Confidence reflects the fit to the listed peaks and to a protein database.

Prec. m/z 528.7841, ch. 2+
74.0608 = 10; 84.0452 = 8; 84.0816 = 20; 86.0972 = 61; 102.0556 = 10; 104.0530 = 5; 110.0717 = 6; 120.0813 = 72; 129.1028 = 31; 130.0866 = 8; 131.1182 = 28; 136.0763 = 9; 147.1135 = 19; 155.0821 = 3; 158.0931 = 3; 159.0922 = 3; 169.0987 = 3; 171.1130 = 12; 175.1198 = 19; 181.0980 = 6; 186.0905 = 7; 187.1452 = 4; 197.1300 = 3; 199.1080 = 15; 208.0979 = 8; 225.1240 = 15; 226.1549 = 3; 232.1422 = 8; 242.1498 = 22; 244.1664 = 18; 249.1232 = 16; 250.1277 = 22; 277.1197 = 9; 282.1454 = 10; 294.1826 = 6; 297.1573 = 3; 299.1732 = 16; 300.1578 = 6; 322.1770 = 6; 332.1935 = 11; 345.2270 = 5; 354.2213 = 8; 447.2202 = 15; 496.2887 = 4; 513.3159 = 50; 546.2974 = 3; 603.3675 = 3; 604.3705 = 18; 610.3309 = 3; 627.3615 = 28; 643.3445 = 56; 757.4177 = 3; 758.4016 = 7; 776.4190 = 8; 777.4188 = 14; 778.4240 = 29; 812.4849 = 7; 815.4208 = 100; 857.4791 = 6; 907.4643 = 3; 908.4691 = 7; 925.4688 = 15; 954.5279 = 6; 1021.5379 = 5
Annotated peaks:
y1 +R	175.1198
y2 +G	232.1422
y3 +L	345.2270
y5 +PA	513.3159
y6 +N	627.3615
y7 +M	758.4016
y8 +G	815.4208
b2 +LQ	242.1498
b3 +G	299.1732
y1-NH3	158.0931
y5-NH3	496.2887
y6-NH3	610.3309
b2-NH3	225.1240
b3-NH3	282.1454
immonium Q-NH3	84.0452
immonium L/I	86.0972
immonium M	104.0530
Candidate sequences:
  LQGMNPALGR: 99%
Monoisotopic mass: 1055.5546 Da
Share of listed intensity explained: 39%
Cleavages seen: 7 of 9
Neutral mass: 1055.554 Da
Order taken from the database: L1-Q2, P6-A7

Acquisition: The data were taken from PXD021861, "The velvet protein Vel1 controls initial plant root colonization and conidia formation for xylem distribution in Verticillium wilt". Derived from Verticillium dahliae JR2. Sample details: strain: JR2; material: mycelium; medium: potato dextrose medium; time: 72 h growth; extract: GFP-Trap affinity pull-down. The proteins underwent trypsin digestion. Measurements were performed with Q Exactive HF as the instrument. The peak lists were processed by MaxQuant, which moves fragments of known charge to their 1+ m/z.